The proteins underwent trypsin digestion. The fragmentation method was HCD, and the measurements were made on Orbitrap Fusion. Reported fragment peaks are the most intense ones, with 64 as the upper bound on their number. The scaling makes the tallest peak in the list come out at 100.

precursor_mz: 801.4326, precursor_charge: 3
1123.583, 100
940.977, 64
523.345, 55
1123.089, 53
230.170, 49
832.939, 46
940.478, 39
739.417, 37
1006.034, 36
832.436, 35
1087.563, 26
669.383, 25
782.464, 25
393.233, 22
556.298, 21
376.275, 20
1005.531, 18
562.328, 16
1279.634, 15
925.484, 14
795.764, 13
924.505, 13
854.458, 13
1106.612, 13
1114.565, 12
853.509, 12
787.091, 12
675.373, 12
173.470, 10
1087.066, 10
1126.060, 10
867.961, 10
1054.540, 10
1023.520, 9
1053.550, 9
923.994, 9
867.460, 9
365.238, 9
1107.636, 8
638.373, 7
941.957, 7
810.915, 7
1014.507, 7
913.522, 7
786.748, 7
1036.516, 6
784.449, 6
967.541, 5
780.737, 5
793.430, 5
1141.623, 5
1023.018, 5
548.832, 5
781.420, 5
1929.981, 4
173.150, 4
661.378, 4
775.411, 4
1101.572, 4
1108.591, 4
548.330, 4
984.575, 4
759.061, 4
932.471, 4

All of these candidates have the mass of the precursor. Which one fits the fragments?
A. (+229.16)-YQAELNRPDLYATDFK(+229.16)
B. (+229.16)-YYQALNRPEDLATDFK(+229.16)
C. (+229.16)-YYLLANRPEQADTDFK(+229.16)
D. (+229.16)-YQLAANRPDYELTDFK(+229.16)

Option: C; peptide: (+229.16)-YYLLANRPEQADTDFK(+229.16).

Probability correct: 99%
Identified fragments: 230.170 = whole tag | 365.238 = a1 | 376.275 = y1 | 393.233 = b1 | 523.345 = y2 | 556.298 = b2 | 562.328 = b7(2+) | 638.373 = y3 | 669.383 = b3 | 675.373 = b9(2+) | 739.417 = y4 | 782.464 = b4 | 795.764 = precursor-NH3(3+) | 810.915 = y12(2+) | 832.436 = b12(2+) | 832.939 = b12(2+) M+1 | 853.509 = b5 | 854.458 = y5 | 867.460 = y13(2+) | 867.961 = y13(2+) M+1 | 923.994 = y14(2+) | 925.484 = y6 | 940.478 = b14(2+) | 940.977 = b14(2+) M+1 | 967.541 = b6 | 1005.531 = y15(2+) | 1006.034 = y15(2+) M+1 | 1036.516 = y7-NH3 | 1053.550 = y7 | 1106.612 = b7-NH3 | 1279.634 = y9